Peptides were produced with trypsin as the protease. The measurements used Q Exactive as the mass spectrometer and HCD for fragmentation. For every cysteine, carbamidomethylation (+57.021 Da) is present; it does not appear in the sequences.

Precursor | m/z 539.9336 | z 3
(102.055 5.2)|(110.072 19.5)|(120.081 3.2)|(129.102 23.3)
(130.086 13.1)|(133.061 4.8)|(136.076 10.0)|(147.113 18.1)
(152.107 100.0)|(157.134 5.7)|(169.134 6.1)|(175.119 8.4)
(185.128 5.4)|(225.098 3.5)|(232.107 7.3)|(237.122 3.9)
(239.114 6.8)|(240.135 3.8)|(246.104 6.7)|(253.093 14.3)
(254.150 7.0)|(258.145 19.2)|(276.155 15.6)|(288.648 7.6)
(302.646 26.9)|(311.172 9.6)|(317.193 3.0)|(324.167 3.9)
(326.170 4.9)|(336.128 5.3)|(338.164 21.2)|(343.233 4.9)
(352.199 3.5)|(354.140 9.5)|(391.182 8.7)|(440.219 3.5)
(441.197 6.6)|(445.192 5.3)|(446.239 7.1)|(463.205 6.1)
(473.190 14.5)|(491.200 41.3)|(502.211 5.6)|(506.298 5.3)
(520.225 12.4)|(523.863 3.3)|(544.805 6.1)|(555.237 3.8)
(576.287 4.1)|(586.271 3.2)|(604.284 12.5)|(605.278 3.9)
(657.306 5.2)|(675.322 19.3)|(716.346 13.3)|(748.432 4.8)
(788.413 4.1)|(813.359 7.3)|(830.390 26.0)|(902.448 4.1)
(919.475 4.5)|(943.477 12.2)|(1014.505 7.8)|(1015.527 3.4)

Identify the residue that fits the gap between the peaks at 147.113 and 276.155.
They sit 129.042 apart, and that matches glutamate (E) (residue mass 129.043).

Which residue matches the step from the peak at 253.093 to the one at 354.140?
The spacing comes out at 101.047. That corresponds to threonine (T), residue mass 101.048.

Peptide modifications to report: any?
Yes: crotonylation on K9.

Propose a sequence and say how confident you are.
  DHTHLALNK(+68.03)EDEK 99%

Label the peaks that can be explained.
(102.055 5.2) immonium E|(110.072 19.5) immonium H|(120.081 3.2) ?|(129.102 23.3) y1-H2O
(130.086 13.1) y1-NH3|(133.061 4.8) ?|(136.076 10.0) ?|(147.113 18.1) y1
(152.107 100.0) ?|(157.134 5.7) internal LA-CO|(169.134 6.1) ?|(175.119 8.4) ?
(185.128 5.4) internal LA|(225.098 3.5) a2|(232.107 7.3) ?|(237.122 3.9) ?
(239.114 6.8) internal HT|(240.135 3.8) ?|(246.104 6.7) b4²⁺|(253.093 14.3) b2
(254.150 7.0) ?|(258.145 19.2) y2-H2O|(276.155 15.6) y2|(288.648 7.6) ?
(302.646 26.9) b5²⁺|(311.172 9.6) internal NK(+68.03)|(317.193 3.0) ?|(324.167 3.9) ?
(326.170 4.9) internal K(+68.03)E|(336.128 5.3) b3-H2O|(338.164 21.2) b6²⁺|(343.233 4.9) ?
(352.199 3.5) internal THL|(354.140 9.5) b3|(391.182 8.7) y3|(440.219 3.5) ?
(441.197 6.6) internal K(+68.03)ED|(445.192 5.3) ?|(446.239 7.1) ?|(463.205 6.1) a4
(473.190 14.5) b4-H2O|(491.200 41.3) b4|(502.211 5.6) y4-H2O|(506.298 5.3) ?
(520.225 12.4) y4|(523.863 3.3) ?|(544.805 6.1) ?|(555.237 3.8) ?
(576.287 4.1) a5|(586.271 3.2) b5-H2O|(604.284 12.5) b5|(605.278 3.9) ?
(657.306 5.2) b6-H2O|(675.322 19.3) b6|(716.346 13.3) y5|(748.432 4.8) ?
(788.413 4.1) ?|(813.359 7.3) y6-NH3|(830.390 26.0) y6|(902.448 4.1) b8
(919.475 4.5) ?|(943.477 12.2) y7|(1014.505 7.8) y8|(1015.527 3.4) ?

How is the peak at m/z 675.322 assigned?
At m/z 675.322: b6, corresponding to the first 6 residues (DHTHLA), charge 1+.

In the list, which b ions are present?
b2, b3, b4, b5, b6 and b8.